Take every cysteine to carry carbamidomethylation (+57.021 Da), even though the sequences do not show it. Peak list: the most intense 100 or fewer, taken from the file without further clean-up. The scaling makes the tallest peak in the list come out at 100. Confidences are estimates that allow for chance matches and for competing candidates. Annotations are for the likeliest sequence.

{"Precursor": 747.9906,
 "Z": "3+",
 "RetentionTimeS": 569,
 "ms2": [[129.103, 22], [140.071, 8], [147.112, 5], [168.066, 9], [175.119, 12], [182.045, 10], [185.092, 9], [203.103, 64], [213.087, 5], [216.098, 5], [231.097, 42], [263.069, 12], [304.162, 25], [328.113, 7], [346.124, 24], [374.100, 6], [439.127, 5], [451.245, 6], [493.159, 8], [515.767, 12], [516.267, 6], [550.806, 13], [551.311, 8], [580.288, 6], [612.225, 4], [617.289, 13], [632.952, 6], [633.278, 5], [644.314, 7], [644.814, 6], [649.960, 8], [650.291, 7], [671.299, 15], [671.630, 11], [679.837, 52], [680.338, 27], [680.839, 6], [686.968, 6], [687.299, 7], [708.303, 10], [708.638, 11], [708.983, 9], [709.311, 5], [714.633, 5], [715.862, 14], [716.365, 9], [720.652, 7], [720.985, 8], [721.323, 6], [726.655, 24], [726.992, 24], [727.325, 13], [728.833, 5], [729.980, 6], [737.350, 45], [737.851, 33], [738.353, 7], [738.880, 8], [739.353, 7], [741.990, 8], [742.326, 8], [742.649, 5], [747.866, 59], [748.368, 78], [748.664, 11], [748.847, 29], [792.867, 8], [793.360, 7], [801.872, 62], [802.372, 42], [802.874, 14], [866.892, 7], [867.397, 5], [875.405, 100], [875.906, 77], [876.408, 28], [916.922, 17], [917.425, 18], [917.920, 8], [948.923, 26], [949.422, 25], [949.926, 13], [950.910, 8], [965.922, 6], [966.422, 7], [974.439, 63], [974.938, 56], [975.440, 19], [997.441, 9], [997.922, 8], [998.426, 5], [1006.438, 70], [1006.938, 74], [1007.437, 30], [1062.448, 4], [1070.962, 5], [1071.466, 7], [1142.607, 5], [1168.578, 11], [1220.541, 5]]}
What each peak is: y14^2+ at 875.405, y14^2+ iso1 at 875.906, y16^2+ iso1 at 1006.938, y16^2+ at 1006.438, a2 at 203.103, y16-CH4SO^2+ at 974.439, y13^2+ at 801.872, y16-CH4SO^2+ iso1 at 974.938, y11^2+ at 679.837, y12^2+ at 737.350, y13^2+ iso1 at 802.372, b2 at 231.097, y12^2+ iso1 at 737.851, y16^2+ iso2 at 1007.437, y14^2+ iso2 at 876.408, y11^2+ iso1 at 680.338, y15^2+ at 948.923, y2 at 304.162, y15^2+ iso1 at 949.422, parent-CH4SO^3+ at 726.655, b3 at 346.124, parent-CH4SO^3+ iso1 at 726.992, y16-CH4SO^2+ iso2 at 975.440, y15-CH4SO^2+ iso1 at 917.425, y15-CH4SO^2+ at 916.922, y13^2+ iso2 at 802.874, y5 at 617.289, parent-CH4SO^3+ iso2 at 727.325, y15^2+ iso2 at 949.926, internal-DM[Oxidation] at 263.069, y1 at 175.119, y8^2+ at 515.767, internal-PS at 185.092, b4 at 493.159, parent-H2O^3+ at 741.990, y15-CH4SO^2+ iso2 at 917.920, y13-H2O^2+ at 792.867, y16-NH3^2+ at 997.922, parent-H2O^3+ iso1 at 742.326, b3-H2O at 328.113, y17^2+ iso1 at 1071.466, y12^2+ iso2 at 738.353, y10^2+ at 644.314, y14-NH3^2+ at 866.892, y10^2+ iso1 at 644.814, y7^2+ at 451.245, y11^2+ iso2 at 680.839, y9^2+ at 580.288, y15^3+ at 632.952, y8^2+ iso1 at 516.267, y14-NH3^2+ iso1 at 867.397, b2-H2O at 213.087, y16-NH3^2+ iso1 at 998.426, y17^2+ at 1070.962, y12-NH3^2+ at 728.833, y17-NH3^2+ at 1062.448
Best hit: TEDM[Oxidation]FEDAQEERKPSEER
Confidence: 0.99
Alternatives: -
Formula: C90H140N26O39S
Calculated monoisotopic mass: 2240.9492 Da
Intensity explained: 73%
Organism: Stylophora pistillata
Measured neutral mass: 2240.950 Da
Order taken from the database: R12-K13, P14-E16

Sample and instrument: The sample material stems from Stylophora pistillata. Sample conditions: material: whole body tissue; treatment: seawater pCO2 ~940 ppm; time: 62 days; medium: seawater at 28 C; method: Q Exactive HF, label-free. Protein cleavage by trypsin. Acquired with HCD fragmentation.